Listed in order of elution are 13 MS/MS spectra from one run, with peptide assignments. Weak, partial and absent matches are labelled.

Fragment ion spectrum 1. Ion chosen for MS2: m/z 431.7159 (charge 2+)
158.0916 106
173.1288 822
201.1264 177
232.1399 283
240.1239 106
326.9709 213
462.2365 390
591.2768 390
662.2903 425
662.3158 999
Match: unassigned

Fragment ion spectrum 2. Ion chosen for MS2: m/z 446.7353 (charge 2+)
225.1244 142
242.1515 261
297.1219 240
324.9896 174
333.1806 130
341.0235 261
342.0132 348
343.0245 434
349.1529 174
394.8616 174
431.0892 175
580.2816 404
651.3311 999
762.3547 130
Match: unassigned

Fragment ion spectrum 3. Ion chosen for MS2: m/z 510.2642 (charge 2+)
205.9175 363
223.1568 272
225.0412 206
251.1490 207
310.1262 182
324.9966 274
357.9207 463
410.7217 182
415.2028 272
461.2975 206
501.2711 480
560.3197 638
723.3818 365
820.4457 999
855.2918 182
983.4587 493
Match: QAPYGLAGSR - 0.70 or other - 0.30
Fragment ions:
560.3197 → y6
723.3818 → y7
820.4457 → y8
410.7217 → y8^2+
501.2711 → prec-H2O^2+

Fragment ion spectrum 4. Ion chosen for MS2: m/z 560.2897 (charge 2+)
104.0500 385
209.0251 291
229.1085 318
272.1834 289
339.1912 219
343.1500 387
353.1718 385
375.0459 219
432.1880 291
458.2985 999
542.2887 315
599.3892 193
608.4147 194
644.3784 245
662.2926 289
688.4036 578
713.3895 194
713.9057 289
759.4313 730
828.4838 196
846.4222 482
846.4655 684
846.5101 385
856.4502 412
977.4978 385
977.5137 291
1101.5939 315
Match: none found

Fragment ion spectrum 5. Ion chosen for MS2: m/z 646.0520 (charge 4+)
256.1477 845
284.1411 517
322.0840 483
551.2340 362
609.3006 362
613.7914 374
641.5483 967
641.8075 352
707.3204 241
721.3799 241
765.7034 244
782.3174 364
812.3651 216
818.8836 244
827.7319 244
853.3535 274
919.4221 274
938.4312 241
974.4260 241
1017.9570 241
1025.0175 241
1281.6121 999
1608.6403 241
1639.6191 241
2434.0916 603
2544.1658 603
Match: no peptide assigned

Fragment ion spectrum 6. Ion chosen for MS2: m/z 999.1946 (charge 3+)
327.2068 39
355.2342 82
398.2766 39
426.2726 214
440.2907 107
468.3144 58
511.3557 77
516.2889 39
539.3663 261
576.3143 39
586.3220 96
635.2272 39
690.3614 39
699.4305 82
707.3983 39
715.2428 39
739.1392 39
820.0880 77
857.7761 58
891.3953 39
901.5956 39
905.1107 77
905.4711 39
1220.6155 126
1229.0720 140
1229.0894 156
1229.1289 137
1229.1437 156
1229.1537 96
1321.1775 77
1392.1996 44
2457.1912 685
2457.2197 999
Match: IVAAALPNSSSSQPSYLGTTVHDLPGVGTR - 0.60 or other - 0.40
Fragment ions:
586.3220 → y6
576.3143 → y11^2+
2457.1912 → y24
1229.0894 → y24^2+
1321.1775 → y26^2+
1392.1996 → y28^2+
355.2342 → b4
426.2726 → b5
398.2766 → a5

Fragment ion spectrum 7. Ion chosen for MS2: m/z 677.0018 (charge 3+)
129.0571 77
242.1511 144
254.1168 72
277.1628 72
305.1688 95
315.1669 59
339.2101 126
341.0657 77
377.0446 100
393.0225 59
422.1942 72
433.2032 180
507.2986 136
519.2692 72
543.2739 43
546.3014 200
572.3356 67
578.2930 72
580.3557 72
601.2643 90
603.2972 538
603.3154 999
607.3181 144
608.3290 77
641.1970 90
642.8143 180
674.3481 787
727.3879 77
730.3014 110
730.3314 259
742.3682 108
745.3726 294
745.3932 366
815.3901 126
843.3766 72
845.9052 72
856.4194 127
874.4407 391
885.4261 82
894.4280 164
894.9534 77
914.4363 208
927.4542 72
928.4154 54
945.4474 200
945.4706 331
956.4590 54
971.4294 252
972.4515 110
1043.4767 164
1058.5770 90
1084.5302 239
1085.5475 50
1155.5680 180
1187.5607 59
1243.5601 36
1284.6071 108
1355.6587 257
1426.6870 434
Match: none found

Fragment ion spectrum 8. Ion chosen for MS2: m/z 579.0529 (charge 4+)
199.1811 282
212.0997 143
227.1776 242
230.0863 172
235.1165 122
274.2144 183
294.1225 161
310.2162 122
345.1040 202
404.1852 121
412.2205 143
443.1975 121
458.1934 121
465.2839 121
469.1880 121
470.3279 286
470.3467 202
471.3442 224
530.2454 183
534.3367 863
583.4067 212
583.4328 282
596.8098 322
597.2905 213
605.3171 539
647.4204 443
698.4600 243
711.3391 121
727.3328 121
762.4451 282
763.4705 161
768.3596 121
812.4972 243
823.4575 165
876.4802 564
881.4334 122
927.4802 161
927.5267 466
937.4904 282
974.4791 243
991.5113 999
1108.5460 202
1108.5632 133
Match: no peptide assigned

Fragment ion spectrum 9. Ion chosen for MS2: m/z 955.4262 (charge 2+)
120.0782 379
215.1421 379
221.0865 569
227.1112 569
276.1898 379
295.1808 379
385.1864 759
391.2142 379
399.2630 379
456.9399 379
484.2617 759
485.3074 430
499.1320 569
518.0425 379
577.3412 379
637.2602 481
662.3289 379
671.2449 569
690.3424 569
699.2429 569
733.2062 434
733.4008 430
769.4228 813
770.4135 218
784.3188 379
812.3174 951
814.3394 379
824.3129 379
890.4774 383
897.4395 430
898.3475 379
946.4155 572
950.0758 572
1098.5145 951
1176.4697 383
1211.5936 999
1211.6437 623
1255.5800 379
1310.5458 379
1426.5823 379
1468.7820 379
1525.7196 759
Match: unidentified

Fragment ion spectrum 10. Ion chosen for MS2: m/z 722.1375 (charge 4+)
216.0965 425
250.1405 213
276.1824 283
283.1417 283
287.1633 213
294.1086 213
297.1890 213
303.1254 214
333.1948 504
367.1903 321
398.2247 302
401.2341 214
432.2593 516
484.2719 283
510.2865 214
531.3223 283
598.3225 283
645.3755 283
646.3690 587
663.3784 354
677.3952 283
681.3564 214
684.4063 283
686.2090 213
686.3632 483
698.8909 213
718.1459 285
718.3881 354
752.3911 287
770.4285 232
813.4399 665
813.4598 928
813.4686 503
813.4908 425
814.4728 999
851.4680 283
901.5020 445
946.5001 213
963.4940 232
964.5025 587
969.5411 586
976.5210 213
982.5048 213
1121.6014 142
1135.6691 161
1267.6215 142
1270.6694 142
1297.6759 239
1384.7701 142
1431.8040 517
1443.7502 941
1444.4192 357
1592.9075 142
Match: none found

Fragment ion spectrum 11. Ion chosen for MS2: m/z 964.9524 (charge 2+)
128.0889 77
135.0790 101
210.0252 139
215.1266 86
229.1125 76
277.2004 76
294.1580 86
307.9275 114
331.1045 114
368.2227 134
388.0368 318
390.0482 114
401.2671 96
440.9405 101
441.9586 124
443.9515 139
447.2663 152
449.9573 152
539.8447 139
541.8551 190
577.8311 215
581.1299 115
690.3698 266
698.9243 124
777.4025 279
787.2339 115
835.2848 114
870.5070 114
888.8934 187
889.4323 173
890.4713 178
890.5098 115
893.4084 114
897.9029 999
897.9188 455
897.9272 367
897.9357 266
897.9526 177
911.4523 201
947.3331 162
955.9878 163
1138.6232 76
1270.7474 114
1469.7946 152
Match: unknown

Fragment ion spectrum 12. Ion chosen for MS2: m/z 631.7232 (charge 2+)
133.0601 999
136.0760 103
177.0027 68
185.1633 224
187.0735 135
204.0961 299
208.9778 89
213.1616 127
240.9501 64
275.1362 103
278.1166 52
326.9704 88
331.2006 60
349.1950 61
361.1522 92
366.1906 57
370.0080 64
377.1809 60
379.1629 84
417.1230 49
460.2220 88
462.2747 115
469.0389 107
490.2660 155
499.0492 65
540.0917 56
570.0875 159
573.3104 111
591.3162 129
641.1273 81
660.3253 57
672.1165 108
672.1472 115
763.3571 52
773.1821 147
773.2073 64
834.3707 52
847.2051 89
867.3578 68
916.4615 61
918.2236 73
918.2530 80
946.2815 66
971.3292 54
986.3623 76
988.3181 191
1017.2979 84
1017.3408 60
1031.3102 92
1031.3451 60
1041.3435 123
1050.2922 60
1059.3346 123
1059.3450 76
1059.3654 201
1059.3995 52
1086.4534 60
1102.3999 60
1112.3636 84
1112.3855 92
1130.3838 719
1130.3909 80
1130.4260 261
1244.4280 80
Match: unidentified

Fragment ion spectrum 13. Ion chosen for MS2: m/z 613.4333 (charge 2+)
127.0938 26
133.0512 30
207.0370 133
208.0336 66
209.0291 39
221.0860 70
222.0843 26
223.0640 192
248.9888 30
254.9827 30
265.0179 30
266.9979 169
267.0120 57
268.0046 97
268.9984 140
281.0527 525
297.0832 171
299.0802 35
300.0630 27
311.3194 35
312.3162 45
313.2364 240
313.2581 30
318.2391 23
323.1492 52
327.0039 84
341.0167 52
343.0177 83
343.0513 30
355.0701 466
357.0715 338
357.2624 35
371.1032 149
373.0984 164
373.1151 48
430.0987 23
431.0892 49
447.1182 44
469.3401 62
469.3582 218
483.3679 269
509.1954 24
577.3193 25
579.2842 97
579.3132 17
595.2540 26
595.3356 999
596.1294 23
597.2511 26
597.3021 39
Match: unknown

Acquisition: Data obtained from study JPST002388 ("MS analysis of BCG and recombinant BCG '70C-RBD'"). Sample conditions: organism: Mycobacterium bovis BCG; medium: Sauton medium; extract: SDS-PAGE gel band, in-gel trypsin digest. Enzyme used for proteolysis: trypsin. Tandem mass spectra were obtained on TripleTOF 5600.